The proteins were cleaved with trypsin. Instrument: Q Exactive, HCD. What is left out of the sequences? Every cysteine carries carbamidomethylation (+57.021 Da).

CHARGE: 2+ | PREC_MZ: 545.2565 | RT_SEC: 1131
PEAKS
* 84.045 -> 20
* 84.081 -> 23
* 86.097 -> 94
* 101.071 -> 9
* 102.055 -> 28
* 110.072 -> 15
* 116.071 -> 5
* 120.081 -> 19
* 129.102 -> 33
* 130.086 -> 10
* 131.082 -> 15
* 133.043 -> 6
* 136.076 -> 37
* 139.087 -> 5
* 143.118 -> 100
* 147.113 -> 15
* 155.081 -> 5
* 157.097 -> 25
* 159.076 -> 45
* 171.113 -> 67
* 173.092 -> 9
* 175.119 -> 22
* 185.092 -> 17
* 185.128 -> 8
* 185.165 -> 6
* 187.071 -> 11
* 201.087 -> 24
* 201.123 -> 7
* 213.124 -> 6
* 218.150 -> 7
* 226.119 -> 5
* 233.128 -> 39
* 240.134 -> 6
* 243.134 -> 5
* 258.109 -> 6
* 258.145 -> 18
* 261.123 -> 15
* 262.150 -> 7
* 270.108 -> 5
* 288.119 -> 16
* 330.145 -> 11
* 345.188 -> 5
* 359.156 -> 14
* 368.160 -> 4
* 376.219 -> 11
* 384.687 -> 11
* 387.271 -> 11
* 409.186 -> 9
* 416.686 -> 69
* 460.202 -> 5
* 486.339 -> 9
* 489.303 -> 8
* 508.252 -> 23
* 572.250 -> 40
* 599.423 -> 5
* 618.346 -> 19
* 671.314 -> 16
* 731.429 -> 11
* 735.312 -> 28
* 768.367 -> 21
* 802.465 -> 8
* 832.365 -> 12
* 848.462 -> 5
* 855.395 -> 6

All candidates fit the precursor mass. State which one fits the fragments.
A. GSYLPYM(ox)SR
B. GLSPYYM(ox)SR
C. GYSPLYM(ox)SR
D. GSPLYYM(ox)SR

Pick B, GLSPYYM(ox)SR. Matching b and y ions: 4 for A, 11 for B, 4 for C and 6 for D.

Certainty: high
Peak annotations:
- imm. L/I, 86.097
- imm. Y, 136.076
- a2, 143.118
- internal SP-CO, 157.097
- b2, 171.113
- y1, 175.119
- internal SP, 185.092
- internal LS, 201.123
- internal PY-CO, 233.128
- b3-H2O, 240.134
- b3, 258.145
- internal PY, 261.123
- y2, 262.150
- y3-CH4SO, 345.188
- y5-H2O++, 359.156
- y5++, 368.160
- y6-CH4SO++, 384.687
- y3, 409.186
- y6++, 416.686
- y7++, 460.202
- y4-CH4SO, 508.252
- y4, 572.250
- y5-CH4SO, 671.314
- y5, 735.312
- y6-CH4SO, 768.367
- y6, 832.365
- y7-CH4SO, 855.395
Further peaks fit a co-eluting peptide: TGEAIEISAAK, charge 2, m/z 545.29; its peaks: y1 147.113, b2 159.076, y2 218.150, b3 288.119, y4 376.219, y5 489.303, y6 618.346, y7 731.429, y8 802.465